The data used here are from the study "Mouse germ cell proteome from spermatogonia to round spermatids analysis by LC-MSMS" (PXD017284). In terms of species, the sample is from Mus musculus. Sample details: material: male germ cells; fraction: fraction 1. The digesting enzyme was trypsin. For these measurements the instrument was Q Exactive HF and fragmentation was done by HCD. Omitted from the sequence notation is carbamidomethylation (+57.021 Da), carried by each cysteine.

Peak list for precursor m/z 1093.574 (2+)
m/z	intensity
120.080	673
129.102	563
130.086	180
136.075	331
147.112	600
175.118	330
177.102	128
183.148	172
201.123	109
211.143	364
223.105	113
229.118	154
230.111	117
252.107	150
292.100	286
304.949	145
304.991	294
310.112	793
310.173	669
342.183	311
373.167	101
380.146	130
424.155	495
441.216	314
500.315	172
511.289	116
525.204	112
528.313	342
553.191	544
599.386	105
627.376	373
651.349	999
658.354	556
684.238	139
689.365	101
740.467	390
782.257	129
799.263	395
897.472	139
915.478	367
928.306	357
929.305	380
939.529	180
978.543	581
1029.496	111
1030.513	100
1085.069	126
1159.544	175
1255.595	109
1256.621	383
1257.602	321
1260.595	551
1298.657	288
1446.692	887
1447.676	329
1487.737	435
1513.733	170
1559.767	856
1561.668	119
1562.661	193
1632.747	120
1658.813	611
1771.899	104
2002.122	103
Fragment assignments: y1 = 175.118, y7 = 915.478, y8 = 1030.513, y9 = 1159.544, y10 = 1260.595, y11 = 1446.692, y12 = 1559.767, y13 = 1658.813, y14 = 1771.899, b5 = 528.313, b6 = 627.376, b7 = 740.467, y7-H2O = 897.472, b5-NH3 = 511.289, a5 = 500.315, a6 = 599.386, prec-NH3²⁺ = 1085.069
Sequence: KGTQIVLWTEDQELELQR
P(correct): 99%
PTMs: none | Share of listed intensity explained: 29% | Cleavages seen: 9 of 17 | Protein: Protein timeless homolog (Timeless, Q9R1X4) | Position in protein: 877-894 | Protein's organism: Mus musculus | Precursor neutral mass: 2185.133 Da | Residues the ladder does not order: K1-Q4, Q12-Q17